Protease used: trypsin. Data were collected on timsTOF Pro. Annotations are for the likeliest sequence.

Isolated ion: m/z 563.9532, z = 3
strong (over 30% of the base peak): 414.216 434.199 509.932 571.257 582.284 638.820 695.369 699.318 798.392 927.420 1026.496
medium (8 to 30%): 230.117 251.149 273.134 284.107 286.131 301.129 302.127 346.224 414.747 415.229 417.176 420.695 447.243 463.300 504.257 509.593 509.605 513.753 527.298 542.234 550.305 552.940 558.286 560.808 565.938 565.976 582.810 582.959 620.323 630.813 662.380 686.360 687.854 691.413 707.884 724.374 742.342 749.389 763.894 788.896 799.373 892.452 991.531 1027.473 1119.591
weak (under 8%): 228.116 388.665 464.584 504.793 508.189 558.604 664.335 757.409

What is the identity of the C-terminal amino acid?
Arginine, symbol R.

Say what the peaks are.
- 434.199: y(4)
- 571.257: y(5)
- 286.131: y(5)^2
- 699.318: y(6)
- 798.392: y(7)
- 927.420: y(8)
- 1026.496: y(9)
- 513.753: y(9)^2
- 582.284: y(10)^2
- 638.820: y(11)^2
- 695.369: y(12)^2
- 763.894: y(13)^2
- 301.129: b(2)
- 414.216: b(3)
- 527.298: b(4)
- 892.452: b(7)
- 991.531: b(8)
- 1119.591: b(9)
- 417.176: y(4)-17
- 686.360: y(12)-18^2
- 620.323: b(10)-17^2
- 273.134: a(2)
- 558.286: precursor-17^3
- 251.149: internal HI
- 463.300: internal ILHV

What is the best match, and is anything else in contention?
YHILHVEVQHGSDR
Match confidence: 99%
Other candidates: none

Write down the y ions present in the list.
y4, y5, y6, y7, y8, y9, y10, y11, y12 and y13.

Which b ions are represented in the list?
b2, b3, b4, b7, b8 and b9.

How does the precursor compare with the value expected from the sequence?
Error -0.3 ppm vs. calculated m/z 563.9534.